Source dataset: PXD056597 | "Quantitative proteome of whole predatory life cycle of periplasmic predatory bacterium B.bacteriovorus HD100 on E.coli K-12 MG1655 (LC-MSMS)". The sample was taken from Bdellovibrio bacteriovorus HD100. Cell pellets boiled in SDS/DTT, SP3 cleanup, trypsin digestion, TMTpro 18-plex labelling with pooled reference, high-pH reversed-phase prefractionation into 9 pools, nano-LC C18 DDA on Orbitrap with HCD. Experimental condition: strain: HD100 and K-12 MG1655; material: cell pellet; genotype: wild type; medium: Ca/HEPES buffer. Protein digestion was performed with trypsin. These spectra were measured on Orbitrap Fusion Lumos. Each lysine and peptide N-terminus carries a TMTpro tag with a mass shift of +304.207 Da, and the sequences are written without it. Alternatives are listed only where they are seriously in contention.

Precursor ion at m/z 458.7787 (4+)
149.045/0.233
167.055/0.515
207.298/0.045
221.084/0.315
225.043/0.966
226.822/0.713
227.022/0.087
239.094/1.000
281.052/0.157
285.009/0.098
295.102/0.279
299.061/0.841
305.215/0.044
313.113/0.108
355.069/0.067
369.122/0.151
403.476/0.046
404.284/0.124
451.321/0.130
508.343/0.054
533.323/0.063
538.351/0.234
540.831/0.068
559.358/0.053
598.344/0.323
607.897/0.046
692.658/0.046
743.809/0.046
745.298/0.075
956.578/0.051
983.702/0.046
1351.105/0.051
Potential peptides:
#1 VEDKDVSK - probable
PTMs: only the fixed ones
Molecular formula: C62[13C]21H141N13[15N]6O25
Calculated monoisotopic mass: 1831.0873 Da
Error: -0.9 ppm
Backbone bonds with an ion: 6 of 7
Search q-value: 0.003
Protein: UTP--glucose-1-phosphate uridylyltransferase (galF, Q6MGZ2)
Taxon: Bdellovibrio bacteriovorus
Precursor neutral mass: 1831.086 Da
Order not shown by the fragments: D3-K4
Explained peaks: tag ion 305.215, b1 404.284, y1 451.321, b2 533.323, y2 538.351, b4(2+) 540.831, b5(2+) 598.344